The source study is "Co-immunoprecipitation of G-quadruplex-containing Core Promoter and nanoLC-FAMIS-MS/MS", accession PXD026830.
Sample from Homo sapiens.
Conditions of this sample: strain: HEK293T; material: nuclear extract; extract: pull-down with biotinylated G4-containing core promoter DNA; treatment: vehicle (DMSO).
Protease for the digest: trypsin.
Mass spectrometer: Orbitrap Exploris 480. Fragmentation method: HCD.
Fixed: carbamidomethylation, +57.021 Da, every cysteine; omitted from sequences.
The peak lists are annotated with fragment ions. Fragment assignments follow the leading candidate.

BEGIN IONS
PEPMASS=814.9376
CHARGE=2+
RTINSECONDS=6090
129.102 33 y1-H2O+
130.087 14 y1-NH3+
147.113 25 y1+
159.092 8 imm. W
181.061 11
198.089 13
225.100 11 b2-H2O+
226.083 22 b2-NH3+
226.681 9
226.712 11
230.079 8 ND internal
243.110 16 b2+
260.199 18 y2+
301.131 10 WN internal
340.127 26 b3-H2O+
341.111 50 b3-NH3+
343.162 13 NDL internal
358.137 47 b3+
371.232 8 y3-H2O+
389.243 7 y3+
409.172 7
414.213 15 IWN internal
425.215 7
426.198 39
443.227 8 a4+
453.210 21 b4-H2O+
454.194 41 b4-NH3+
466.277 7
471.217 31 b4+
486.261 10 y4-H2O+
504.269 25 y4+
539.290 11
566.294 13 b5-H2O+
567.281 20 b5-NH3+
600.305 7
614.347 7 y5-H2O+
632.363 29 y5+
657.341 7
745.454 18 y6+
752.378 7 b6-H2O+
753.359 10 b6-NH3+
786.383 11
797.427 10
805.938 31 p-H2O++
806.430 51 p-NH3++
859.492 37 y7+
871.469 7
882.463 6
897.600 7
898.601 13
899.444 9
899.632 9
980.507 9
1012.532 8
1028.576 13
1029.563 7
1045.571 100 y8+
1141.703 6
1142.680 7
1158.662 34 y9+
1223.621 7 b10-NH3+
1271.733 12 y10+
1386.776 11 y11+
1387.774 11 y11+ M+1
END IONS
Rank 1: QNDLIWNIKDELK [almost certain]
Mods: none | Theoretical neutral mass: 1627.8570 Da | Matched intensity: 78% | Organism: Homo sapiens | Neutral mass: 1627.861 Da | Termini: one end was not made by the enzyme | Residues whose order the peaks leave open: Q1-N2